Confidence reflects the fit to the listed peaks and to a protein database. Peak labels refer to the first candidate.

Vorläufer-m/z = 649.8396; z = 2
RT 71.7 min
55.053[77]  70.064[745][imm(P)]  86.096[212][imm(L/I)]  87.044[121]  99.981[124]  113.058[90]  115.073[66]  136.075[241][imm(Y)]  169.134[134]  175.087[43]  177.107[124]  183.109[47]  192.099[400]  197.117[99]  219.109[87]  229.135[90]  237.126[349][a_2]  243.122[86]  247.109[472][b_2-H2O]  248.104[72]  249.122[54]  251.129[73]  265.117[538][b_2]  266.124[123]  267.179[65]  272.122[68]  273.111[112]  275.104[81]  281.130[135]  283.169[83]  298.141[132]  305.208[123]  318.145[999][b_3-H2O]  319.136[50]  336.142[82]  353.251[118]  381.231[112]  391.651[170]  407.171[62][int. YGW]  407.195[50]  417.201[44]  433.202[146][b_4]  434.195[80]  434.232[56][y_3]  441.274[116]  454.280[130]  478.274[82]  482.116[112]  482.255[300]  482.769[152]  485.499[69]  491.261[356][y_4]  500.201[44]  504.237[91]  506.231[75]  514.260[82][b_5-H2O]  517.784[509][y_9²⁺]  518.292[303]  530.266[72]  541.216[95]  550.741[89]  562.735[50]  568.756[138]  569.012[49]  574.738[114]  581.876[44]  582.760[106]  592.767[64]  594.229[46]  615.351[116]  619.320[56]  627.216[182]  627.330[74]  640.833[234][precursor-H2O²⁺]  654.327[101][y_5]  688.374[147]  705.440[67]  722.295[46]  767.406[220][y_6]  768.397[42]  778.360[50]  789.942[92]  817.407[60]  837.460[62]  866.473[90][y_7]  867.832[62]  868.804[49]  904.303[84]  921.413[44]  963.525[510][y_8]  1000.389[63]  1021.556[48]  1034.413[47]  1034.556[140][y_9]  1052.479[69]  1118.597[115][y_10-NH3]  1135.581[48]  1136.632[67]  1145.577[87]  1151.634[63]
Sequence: YTAPVLYGWTK
Confidence: 0.99
Theoretical neutral mass: 1297.6707 Da; Precursor error: -4.6 ppm; Bonds covered: 7 of 10; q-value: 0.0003; Source protein: CBS domain-containing protein (HFX_0995, I3R3A3); Protein's organism: Haloferax mediterranei; Measured neutral mass: 1297.665 Da

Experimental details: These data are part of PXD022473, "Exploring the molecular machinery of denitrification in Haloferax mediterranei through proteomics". The sample was prepared from Haloferax mediterranei ATCC 33500. Recorded for this sample: strain: R-4 (ATCC 33500); material: membrane fraction (detergent micelles); genotype: wild type; treatment: anaerobic with 50 mM nitrate (denitrifying); time: 6 days anaerobic incubation; medium: 20% salt water with 0.5% yeast extract; extract: Triton X-100 solubilised membrane proteins; method: reversed-phase peptide LC, positive ESI QTOF, Auto MS/MS. The protease used was trypsin. Fragmentation mode: CID.